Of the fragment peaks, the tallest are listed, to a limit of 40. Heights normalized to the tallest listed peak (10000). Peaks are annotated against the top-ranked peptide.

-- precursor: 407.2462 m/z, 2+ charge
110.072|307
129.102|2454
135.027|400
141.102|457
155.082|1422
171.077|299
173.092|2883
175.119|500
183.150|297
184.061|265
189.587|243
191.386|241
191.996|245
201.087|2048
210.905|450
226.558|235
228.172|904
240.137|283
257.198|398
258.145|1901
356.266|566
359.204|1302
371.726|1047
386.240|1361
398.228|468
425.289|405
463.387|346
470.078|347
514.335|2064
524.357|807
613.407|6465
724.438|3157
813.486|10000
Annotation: [(258.145, "y3 +PAA"), (386.240, "y4 +K"), (514.335, "y5 +K"), (613.407, "y6 +V"), (371.726, "y7^2 +E"), (201.087, "b2 +AE"), (724.438, "b7"), (240.137, "y3-18"), (173.092, "a2"), (813.486, "parent"), (228.172, "int. VK"), (257.198, "int. KK"), (356.266, "int. VKK"), (425.289, "int. KKPA")]
ID: AEVKKPAA [99%]
Formula: C36H64N10O11 | Theoretical neutral mass: 812.4756 Da | Matched intensity: 75% | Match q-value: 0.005 | Observed mass: 812.478 Da

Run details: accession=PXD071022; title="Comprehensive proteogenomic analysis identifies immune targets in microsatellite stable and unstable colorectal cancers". The sample derives from Homo sapiens. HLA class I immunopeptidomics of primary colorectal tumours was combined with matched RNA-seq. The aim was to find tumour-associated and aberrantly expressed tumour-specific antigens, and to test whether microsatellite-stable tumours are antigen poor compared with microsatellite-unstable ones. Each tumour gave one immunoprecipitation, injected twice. Sample details: material: primary tumor tissue (colon); clinical group: colorectal adenocarcinoma; extract: HLA class I peptides (W6/32 immunoprecipitation). Digestion: none; peptides measured without protease treatment. Acquired on Orbitrap Ascend.